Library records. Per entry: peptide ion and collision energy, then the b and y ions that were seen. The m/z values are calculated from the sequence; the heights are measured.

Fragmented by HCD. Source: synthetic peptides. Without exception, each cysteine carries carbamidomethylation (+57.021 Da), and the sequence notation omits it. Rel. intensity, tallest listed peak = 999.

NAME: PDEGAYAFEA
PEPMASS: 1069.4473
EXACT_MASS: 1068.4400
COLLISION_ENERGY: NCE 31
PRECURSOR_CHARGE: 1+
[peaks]
213.087;500 "b2"
342.130;759 "b3"
366.166;110 "y3"
399.151;400 "b4"
470.188;999 "b5"
633.251;669 "b6"
704.289;500 "b7"
851.357;110 "b8"
980.400;110 "b9"

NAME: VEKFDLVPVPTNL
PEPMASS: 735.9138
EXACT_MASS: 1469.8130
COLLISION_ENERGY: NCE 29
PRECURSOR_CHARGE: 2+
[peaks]
229.118;90 "b2"
246.145;190 "y2"
347.193;50 "y3"
357.213;20 "b3"
444.245;999 "y4"
464.761;20 "b8++"
504.282;50 "b4"
543.314;20 "y5"
619.309;40 "b5"
640.366;210 "y6"
732.393;80 "b6"
739.435;40 "y7"
831.461;230 "b7"
928.514;40 "b8"
1027.582;180 "b9"
1225.683;20 "b11"

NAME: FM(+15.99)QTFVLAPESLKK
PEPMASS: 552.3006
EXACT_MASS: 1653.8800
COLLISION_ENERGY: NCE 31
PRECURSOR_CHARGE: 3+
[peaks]
147.113;60 "y1"
275.208;50 "y2"
295.111;60 "b2"
351.213;460 "y6++"
386.732;70 "y7++"
388.292;30 "y3"
423.170;70 "b3"
443.274;20 "y8++"
475.324;120 "y4"
524.217;120 "b4"
604.366;90 "y5"
671.286;240 "b5"
701.419;999 "y6"
770.354;360 "b6"
772.456;340 "y7"
883.438;60 "b7"
885.540;240 "y8"
984.609;40 "y9"
1131.677;20 "y10"